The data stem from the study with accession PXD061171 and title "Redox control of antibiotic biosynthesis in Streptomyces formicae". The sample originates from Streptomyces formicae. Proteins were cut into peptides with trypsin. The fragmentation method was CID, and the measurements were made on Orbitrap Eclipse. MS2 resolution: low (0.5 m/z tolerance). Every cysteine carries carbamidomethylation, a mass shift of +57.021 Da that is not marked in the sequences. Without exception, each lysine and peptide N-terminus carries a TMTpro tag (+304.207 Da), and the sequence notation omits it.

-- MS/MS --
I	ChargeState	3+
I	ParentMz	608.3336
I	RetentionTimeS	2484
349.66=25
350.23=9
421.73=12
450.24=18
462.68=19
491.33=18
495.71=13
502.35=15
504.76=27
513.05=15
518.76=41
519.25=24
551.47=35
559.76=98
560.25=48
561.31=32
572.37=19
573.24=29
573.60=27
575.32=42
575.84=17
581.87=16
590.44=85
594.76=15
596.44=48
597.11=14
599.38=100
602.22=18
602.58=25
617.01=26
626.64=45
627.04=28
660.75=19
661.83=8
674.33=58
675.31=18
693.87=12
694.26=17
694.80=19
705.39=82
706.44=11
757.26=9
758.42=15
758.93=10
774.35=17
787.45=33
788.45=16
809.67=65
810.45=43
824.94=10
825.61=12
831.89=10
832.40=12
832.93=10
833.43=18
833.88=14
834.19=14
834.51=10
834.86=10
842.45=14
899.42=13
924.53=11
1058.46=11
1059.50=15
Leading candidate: LATDHGHLTAGQAAR
Est. probability: 99%
Other possibilities: none
Molecular formula: C71[13C]7H128N24[15N]2O24
Mass error: +1.1 ppm
Cleavages seen: 9 of 14
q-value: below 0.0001
Species: Streptomyces formicae
Residues the ladder does not order: L1-T3, G11-A14
Fragment matches: 421.73: b5^2+ | 450.24: b6^2+ | 462.68: y9^2+ | 491.33: y10^2+ | 502.35: y5 | 518.76: b7^2+ | 559.76: y11^2+ | 572.37: b3-H2O | 573.24: y6 | 575.32: b8^2+ | 590.44: b3 | 602.58: p-H2O^3+ | 674.33: y7 | 675.31: y7 isotope | 705.39: b4 | 706.44: b4 isotope | 787.45: y8 | 788.45: y8 isotope | 824.94: b14^2+ | 842.45: b5 | 899.42: b6 | 924.53: y9